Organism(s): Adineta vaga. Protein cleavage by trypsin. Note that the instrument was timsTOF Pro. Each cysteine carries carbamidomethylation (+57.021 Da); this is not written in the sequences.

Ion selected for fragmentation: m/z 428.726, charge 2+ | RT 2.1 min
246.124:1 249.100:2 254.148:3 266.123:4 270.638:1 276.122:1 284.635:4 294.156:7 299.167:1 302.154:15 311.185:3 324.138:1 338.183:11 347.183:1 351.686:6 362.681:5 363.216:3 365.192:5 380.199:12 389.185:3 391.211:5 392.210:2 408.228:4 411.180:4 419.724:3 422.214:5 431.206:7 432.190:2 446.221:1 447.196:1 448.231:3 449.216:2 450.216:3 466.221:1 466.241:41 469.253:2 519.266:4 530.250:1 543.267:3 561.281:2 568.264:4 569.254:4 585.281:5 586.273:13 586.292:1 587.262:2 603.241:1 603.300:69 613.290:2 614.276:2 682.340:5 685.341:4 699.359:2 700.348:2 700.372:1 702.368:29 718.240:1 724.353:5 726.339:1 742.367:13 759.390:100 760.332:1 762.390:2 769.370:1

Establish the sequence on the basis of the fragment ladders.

The precursor is at m/z 428.726, its charge is 2+, and its neutral mass is 855.437 Da.

Stepping through the y ions from the C-terminus, beginning from water plus a proton (19.018):
y2 338.183: +319.165 = a gap consistent with R + Y
y3 466.241: +128.058 = Q
y4 603.300: +137.059 = H
y5 702.368: +99.068 = V
y6 759.390: +57.022 = G
MH+ - last y ion: 97.05 = P

With a proton (1.007) as the starting point, the b ladder from the N-terminus reads:
b(n) 254.148: +253.141 = a gap consistent with P + R
b(n) 391.211: +137.063 = H
b(n) 519.266: +128.055 = Q
b(n) 682.340: +163.074 = Y
The gap from the last b ion to the whole peptide (MH+, less water) is 156.09, which corresponds to R

The matched peptide reads PGVHQYR and has a calculated mass of 855.435 Da.

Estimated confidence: confident
Fragment assignments: 338.183 [y2 +YR], 466.241 [y3 +Q], 603.300 [y4 +H], 302.154 [y4 2+], 702.368 [y5 +V], 351.686 [y5 2+], 759.390 [y6 +G], 380.199 [y6 2+], 254.148 [b3 +PGV], 391.211 [b4 +H], 519.266 [b5 +Q], 682.340 [b6 +Y], 448.231 [y3-H2O], 449.216 [y3-NH3], 586.273 [y4-NH3], 685.341 [y5-NH3], 742.367 [y6-NH3], 363.216 [a4], 419.724 [prec-H2O 2+], 266.123 [internal HQ], 294.156 [internal GVH], 365.192 [internal VHQ], 422.214 [internal GVHQ]